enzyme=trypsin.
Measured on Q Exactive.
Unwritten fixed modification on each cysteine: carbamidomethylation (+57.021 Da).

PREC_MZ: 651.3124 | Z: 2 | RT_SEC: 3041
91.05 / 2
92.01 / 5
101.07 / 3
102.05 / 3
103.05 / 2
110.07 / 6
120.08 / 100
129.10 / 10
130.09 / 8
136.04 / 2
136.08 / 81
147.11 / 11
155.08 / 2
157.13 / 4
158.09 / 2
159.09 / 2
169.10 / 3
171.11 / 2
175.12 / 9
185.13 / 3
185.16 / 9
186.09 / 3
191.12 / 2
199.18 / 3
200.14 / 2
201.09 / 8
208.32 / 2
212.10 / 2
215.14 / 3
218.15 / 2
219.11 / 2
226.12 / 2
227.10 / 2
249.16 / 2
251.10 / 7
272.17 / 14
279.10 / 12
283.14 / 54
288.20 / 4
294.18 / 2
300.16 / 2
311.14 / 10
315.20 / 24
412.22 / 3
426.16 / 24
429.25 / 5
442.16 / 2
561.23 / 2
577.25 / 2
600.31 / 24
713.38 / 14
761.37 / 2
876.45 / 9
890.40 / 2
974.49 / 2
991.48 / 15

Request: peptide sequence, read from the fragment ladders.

Charge 2+ and m/z 651.3124 put the neutral mass of the precursor at 1300.610 Da.

y series, C-terminal end first, starting from the mass of water plus a proton (19.018):
y1 147.11: +128.09 = K
y2 218.15: +71.04 = A
y3 315.20: +97.05 = P
y4 429.25: +114.05 = N
y6 600.31: +171.06 = a gap, perhaps G + N
y7 713.38: +113.07 = L/I
y8 876.45: +163.07 = Y
y9 991.48: +115.03 = D
MH+ - last y ion: 310.14 = a gap, perhaps F + Y

Here is the b series, read from the N-terminus and starting from a proton (1.007):
b2 311.14: +310.13 = a gap, perhaps F + Y
b3 426.16: +115.02 = D

Combined: [gap 310.13]DYL[gap 171.06]NPAK. These steps give only the mass of each gap. L stands for leucine or isoleucine, which have the same mass.

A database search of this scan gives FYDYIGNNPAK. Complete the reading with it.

310.13 Da is FY, whose residues add up to 310.132.
171.06 Da is GN, whose residues add up to 171.064.
Whole peptide: calculated 1300.609 Da, measured 1300.610.

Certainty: 99%
Peak annotations:
- imm. F, 120.08
- y_1-H2O, 129.10
- y_1-NH3, 130.09
- imm. Y, 136.08
- y_1, 147.11
- int(PA), 169.10
- int(IG), 171.11
- y_2-H2O, 200.14
- int(NP), 212.10
- y_2, 218.15
- int(YD-CO), 251.10
- int(YD), 279.10
- a_2, 283.14
- b_2, 311.14
- y_3, 315.20
- y_4-NH3, 412.22
- b_3, 426.16
- y_4, 429.25
- int(YDY), 442.16
- y_6, 600.31
- y_7, 713.38
- y_8, 876.45
- y_9, 991.48